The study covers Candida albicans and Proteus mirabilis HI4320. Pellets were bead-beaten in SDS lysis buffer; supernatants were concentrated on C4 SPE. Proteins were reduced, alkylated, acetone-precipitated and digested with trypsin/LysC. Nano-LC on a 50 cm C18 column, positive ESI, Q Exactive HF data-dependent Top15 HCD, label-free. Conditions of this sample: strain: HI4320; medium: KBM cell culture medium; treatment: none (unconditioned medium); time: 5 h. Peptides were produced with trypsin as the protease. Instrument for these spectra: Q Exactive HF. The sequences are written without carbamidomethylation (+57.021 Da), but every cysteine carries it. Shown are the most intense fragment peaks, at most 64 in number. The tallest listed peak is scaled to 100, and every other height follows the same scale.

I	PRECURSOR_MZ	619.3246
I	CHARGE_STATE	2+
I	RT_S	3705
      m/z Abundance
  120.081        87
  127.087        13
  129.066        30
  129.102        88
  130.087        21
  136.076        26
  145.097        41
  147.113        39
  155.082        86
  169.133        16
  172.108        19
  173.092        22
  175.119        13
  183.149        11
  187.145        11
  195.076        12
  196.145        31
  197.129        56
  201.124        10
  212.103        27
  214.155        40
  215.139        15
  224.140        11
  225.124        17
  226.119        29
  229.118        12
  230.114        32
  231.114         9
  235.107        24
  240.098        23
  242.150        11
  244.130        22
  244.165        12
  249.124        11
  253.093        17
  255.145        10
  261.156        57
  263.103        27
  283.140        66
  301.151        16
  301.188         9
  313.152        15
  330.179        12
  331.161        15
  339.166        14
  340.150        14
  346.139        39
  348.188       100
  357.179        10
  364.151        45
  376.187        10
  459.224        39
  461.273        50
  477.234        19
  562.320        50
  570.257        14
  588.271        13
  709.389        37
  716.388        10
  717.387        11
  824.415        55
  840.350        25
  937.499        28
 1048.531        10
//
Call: ATQIDFTLSNK (99%)
Elemental formula: C54H88N14O19
Monoisotopic mass: 1236.6350 Da
Precursor error: -0.3 ppm
Share of listed intensity explained: 74%
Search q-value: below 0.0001
From protein: Short chain dehydrogenase (PMI3007, B4F017)
Protein's organism: Proteus mirabilis
Precursor neutral mass: 1236.635 Da
Residues the ladder does not order: A1-T2
Peaks accounted for: 147.11 [y1], 261.16 [y2], 348.19 [y3], 461.27 [y4], 562.32 [y5], 709.39 [y6], 824.42 [y7], 937.50 [y8], 173.09 [b2], 301.15 [b3], 129.10 [y1-H2O], 130.09 [y1-NH3], 244.13 [y2-NH3], 330.18 [y3-H2O], 331.16 [y3-NH3], 1048.53 [y9-NH3], 155.08 [b2-H2O], 283.14 [b3-H2O], 145.10 [a2], 187.15 [TL-CO internal], 197.13 [TL-H2O internal], 201.12 [LS internal], 212.10 [TQ-H2O internal], 214.16 [QI-CO internal], 215.14 [TL internal], 229.12 [ID internal], 230.11 [TQ internal], 231.11 [FT-H2O internal], 235.11 [DF-CO internal], 242.15 [QI internal], 249.12 [FT internal], 263.10 [DF internal], 346.14 [DFT-H2O internal], 357.18 [QID internal], 364.15 [DFT internal], 376.19 [IDF internal], 477.23 [IDFT internal], 120.08 [imm F]